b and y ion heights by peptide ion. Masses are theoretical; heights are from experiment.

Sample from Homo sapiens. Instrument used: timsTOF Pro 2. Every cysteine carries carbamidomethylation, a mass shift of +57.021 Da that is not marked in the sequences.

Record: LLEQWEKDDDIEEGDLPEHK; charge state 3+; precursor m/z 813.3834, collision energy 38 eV
[312.179, 48] <y5^2+>
[356.218, 14] <b3>
[413.214, 28] <y3>
[462.725, 25] <y8^2+>
[484.277, 28] <b4>
[510.267, 100] <y4>
[527.246, 71] <y9^2+>
[583.788, 59] <y10^2+>
[623.351, 71] <y5>
[636.791, 52] <b10^2+>
[641.302, 35] <y11^2+>
[670.356, 36] <b5>
[693.333, 10] <b11^2+>
[698.815, 34] <y12^2+>
[738.378, 39] <y6>
[757.854, 14] <b12^2+>
[795.400, 71] <y7>
[799.398, 37] <b6>
[820.376, 23] <y14^2+>
[822.375, 90] <b13^2+>
[850.886, 31] <b14^2+>
[884.897, 32] <y15^2+>
[908.400, 31] <b15^2+>
[924.442, 53] <y8>
[927.493, 34] <b7>
[964.942, 27] <b16^2+>
[977.937, 54] <y16^2+>
[1041.966, 24] <y17^2+>
[1053.485, 44] <y9>
[1106.487, 38] <y18^2+>
[1146.519, 26] <b19^2+>
[1157.547, 23] <b9>
[1163.030, 32] <y19^2+>
[1272.574, 19] <b10>
[1281.596, 17] <y11>
[1385.658, 14] <b11>
[1396.623, 23] <y12>
[1514.701, 17] <b12>

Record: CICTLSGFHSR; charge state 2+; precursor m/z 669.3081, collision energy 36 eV
[274.122, 98] <b2>
[535.200, 66] <b4>
[603.300, 100] <y5>
[690.332, 95] <y6>
[803.416, 55] <y7>
[904.464, 26] <y8>
[939.406, 10] <b8>
[1064.494, 82] <y9>

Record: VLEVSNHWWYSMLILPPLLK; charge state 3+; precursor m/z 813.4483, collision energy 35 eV
[342.202, 100] <b3>
[397.281, 66] <y7^2+>
[567.386, 62] <y5>
[657.817, 79] <b10^2+>
[680.471, 31] <y6>
[701.333, 88] <b11^2+>
[793.555, 44] <y7>
[879.937, 72] <b14^2+>
[906.639, 57] <y8>
[936.479, 25] <b15^2+>
[965.484, 66] <b8>
[1113.593, 67] <y18^2+>
[1287.775, 79] <y11>
[1532.699, 36] <b12>

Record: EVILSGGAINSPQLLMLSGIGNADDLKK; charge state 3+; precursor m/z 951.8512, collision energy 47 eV
[229.118, 88] <b2>
[342.202, 48] <b3>
[503.319, 94] <y4>
[542.318, 53] <b5>
[681.358, 58] <y13^2+>
[727.398, 22] <b8>
[840.483, 50] <b9>
[860.447, 86] <y8>
[950.514, 45] <y18^2+>
[1007.536, 62] <y19^2+>
[1030.553, 50] <y10>
[1041.557, 73] <b11>
[1064.078, 53] <y20^2+>
[1117.585, 57] <y11>
[1156.618, 68] <y23^2+>
[1200.134, 100] <y24^2+>
[1230.669, 36] <y12>
[1256.676, 62] <y25^2+>
[1492.837, 7] <b15>

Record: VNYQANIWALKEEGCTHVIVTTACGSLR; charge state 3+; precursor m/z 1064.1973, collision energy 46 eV
[214.119, 62] <b2>
[377.182, 95] <b3>
[505.241, 61] <b4>
[576.278, 38] <b5>
[592.287, 40] <y5>
[663.324, 51] <y6>
[690.321, 53] <b6>
[764.372, 19] <y7>
[803.405, 48] <b7>
[865.420, 77] <y8>
[939.446, 34] <b16^2+>
[945.446, 100] <y17^2+>
[964.488, 56] <y9>
[989.484, 50] <b8>
[1007.976, 55] <b17^2+>
[1009.493, 76] <y18^2+>
[1057.510, 87] <b18^2+>
[1060.521, 65] <b9>
[1077.572, 41] <y10>
[1101.554, 71] <y20^2+>
[1114.052, 42] <b19^2+>
[1163.586, 37] <b20^2+>
[1173.605, 51] <b10>
[1176.641, 55] <y11>
[1194.594, 93] <y21^2+>
[1214.110, 53] <b21^2+>
[1264.634, 36] <b22^2+>
[1308.157, 49] <y23^2+>
[1313.699, 18] <y12>
[1430.743, 22] <b12>

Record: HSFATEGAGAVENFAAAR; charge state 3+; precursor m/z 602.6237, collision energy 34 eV
[246.156, 23] <y2>
[365.661, 30] <b7^2+>
[372.167, 12] <b3>
[388.230, 35] <y4>
[401.180, 40] <b8^2+>
[429.691, 42] <b9^2+>
[443.204, 14] <b4>
[465.209, 44] <b10^2+>
[535.299, 6] <y5>
[544.251, 29] <b5>
[649.342, 52] <y6>
[673.294, 25] <b6>
[730.315, 22] <b7>
[778.384, 54] <y7>
[791.386, 31] <y16^2+>
[801.353, 22] <b8>
[858.374, 11] <b9>
[877.453, 59] <y8>
[929.411, 100] <b10>
[948.490, 30] <y9>
[1005.511, 24] <y10>
[1028.480, 21] <b11>
[1076.548, 23] <y11>
[1157.522, 11] <b12>

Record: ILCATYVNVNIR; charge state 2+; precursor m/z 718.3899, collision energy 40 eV
[387.206, 58] <b3>
[402.246, 100] <y3>
[615.357, 34] <y5>
[714.426, 40] <y6>
[877.489, 7] <y7>
[978.537, 68] <y8>
[1049.574, 38] <y9>
[1209.604, 64] <y10>

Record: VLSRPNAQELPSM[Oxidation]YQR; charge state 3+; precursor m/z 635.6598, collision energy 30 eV
[433.746, 100] <b8^2+>
[455.726, 48] <y7^2+>
[456.293, 29] <b4>
[498.267, 49] <b9^2+>
[554.809, 91] <b10^2+>
[613.276, 34] <y4>
[667.389, 41] <b6>
[700.308, 45] <y5>
[738.426, 30] <b7>
[797.361, 68] <y6>
[846.910, 62] <y14^2+>
[866.484, 30] <b8>
[903.452, 31] <y15^2+>
[910.445, 27] <y7>
[995.527, 28] <b9>
[1039.488, 65] <y8>
[1108.611, 38] <b10>

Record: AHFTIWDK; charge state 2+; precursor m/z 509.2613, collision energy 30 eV
[209.103, 62] <b2>
[448.219, 100] <y3>
[561.303, 35] <y4>
[570.303, 37] <b5>
[662.351, 66] <y5>
[809.419, 74] <y6>
[871.410, 58] <b7>
[946.478, 50] <y7>